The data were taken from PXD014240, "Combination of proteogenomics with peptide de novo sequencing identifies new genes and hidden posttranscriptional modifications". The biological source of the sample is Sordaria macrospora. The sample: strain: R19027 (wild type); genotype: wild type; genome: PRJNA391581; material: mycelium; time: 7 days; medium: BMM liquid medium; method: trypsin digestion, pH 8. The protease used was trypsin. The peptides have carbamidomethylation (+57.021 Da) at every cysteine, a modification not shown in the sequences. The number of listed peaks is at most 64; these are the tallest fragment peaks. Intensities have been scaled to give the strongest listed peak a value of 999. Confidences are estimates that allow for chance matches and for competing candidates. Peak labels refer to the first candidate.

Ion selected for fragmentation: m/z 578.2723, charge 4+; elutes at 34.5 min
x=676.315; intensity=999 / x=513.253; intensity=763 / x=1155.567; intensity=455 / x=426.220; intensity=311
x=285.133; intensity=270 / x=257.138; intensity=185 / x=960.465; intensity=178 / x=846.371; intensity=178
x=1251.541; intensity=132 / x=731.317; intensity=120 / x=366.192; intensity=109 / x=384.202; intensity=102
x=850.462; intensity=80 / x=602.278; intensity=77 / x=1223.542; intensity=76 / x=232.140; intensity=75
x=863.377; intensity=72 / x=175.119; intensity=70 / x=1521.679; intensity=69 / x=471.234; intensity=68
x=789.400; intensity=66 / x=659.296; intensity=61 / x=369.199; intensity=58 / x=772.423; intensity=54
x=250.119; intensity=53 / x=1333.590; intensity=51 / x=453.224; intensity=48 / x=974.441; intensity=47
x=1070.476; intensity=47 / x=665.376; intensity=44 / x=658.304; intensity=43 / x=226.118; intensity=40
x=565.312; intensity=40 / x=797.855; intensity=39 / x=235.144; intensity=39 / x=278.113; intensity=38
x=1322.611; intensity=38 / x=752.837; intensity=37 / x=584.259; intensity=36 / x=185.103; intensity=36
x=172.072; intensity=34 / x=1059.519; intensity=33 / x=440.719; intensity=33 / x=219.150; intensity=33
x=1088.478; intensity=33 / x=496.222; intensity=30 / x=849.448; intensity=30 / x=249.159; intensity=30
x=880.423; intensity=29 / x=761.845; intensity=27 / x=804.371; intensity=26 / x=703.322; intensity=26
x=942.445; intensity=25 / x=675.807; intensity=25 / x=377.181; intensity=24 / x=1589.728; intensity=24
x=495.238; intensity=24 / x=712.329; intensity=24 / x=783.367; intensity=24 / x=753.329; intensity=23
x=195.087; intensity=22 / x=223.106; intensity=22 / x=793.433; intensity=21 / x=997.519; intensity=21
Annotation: 175.119: y1 | 232.140: y2 | 369.199: y3 | 185.103: y3^2 | 426.220: y4 | 513.253: y5 | 676.315: y6 | 789.400: y7 | 960.465: y9 | 285.133: b2 | 384.202: b3 | 471.234: b4 | 602.278: b5 | 731.317: b6 | 974.441: b8 | 1088.478: b9 | 1251.541: b10 | 675.807: b11^2 | 1521.679: b13 | 495.238: y5-H2O | 496.222: y5-NH3 | 658.304: y6-H2O | 659.296: y6-NH3 | 942.445: y9-H2O | 366.192: b3-H2O | 453.224: b4-H2O | 584.259: b5-H2O | 1070.476: b9-H2O | 1333.590: b11-NH3 | 752.837: b13-NH3^2 | 257.138: a2 | 703.322: a6 | 1223.542: a10 | 172.072: int NG | 195.087: int GH | 250.119: int NY-CO | 278.113: int NY | 377.181: int NYV
Peptide: HFVSMEDKNYVNGLYSGHGR [almost certain]
Share of listed intensity explained: 75% | Source protein: Glucose-methanol-choline oxidoreductase N-terminal domain-containing protein (SMACR_05626, A0A8S8ZNN4) | Protein positions: 172-191 | Protein's organism: Sordaria macrospora | Neutral mass: 2309.060 Da | Order not shown by the fragments: H1-F2, D7-K8, N12-G13